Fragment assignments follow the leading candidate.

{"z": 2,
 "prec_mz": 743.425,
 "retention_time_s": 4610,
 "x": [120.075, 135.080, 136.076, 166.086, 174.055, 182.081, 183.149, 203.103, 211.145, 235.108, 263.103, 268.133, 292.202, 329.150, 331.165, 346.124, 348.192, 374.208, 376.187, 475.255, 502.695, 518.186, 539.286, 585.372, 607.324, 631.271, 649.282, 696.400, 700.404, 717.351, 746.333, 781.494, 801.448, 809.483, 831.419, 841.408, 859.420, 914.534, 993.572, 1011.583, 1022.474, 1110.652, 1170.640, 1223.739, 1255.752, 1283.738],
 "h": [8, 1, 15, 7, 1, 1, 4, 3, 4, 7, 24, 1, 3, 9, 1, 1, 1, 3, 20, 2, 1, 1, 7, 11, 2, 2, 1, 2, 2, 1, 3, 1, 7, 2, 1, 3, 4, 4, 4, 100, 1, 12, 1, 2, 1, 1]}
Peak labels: 183.149: int. PL-CO; 203.103: y2; 211.145: int. PL; 235.108: a2; 263.103: b2; 348.192: a3; 376.187: b3; 475.255: b4; 585.372: y5; 696.400: int. PLTDLR; 700.404: y6; 801.448: y7; 914.534: y8; 993.572: y9-H2O; 1011.583: y9; 1110.652: y10; 1223.739: y11; 1283.738: b11
Peptide call: DFIVPLTDLRIPS
Conf.: high, 99%
Alternatives: none found
Mods: none
Formula: C69H112N16O20
Monoisotopic mass: 1484.8239 Da
Bond coverage: 8 of 12
Observed mass: 1484.835 Da
Order not shown by the fragments: D1-F2, L9-I11, P12-S13

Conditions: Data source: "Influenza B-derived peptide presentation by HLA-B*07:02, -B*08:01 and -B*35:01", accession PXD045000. Sample organism: Homo sapiens. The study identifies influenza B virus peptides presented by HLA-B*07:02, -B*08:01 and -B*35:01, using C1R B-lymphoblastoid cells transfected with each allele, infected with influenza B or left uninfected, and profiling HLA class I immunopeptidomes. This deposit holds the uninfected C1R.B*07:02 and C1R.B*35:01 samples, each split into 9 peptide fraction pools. Conditions of this sample: strain: C1R.B*35:01; material: B-lymphoblastoid cells; genotype: transfected with HLA-B*35:01; treatment: uninfected; extract: HLA class I peptides immunopurified with W6/32 antibody; fraction: pool 1. Which protease was used? None; the peptides were measured undigested. Spectra were acquired on Q Exactive.